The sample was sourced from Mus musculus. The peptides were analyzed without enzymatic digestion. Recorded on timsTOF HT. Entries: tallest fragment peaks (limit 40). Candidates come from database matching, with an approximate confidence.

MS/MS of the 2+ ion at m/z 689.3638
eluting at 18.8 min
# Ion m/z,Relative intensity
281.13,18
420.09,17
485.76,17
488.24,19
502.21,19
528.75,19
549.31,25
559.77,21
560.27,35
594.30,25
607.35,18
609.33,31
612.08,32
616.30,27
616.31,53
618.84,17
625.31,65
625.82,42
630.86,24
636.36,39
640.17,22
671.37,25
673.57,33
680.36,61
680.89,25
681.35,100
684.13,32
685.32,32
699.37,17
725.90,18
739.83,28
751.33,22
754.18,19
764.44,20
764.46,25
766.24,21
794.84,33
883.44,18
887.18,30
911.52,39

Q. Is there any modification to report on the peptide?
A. Yes, the peptide has acetylation on the N-terminus.

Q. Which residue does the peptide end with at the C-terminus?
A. K = lysine.

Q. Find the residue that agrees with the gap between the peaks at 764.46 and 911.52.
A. The distance between the peaks is 147.06, which fits the residue mass of phenylalanine (F), 147.07.

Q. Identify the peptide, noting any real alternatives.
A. [Acetyl]-THWFHRNPLK
Probability correct: 99%

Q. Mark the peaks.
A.
* 764.46 = y6
* 911.52 = y7
* 549.31 = y8++
* 281.13 = b2
* 559.77 = b8++
* 616.31 = b9++
* 609.33 = y9-NH3++
* 680.36 = prec-H2O++

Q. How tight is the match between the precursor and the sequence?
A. m/z calculated: 689.3624. Resulting error: +2.1 ppm.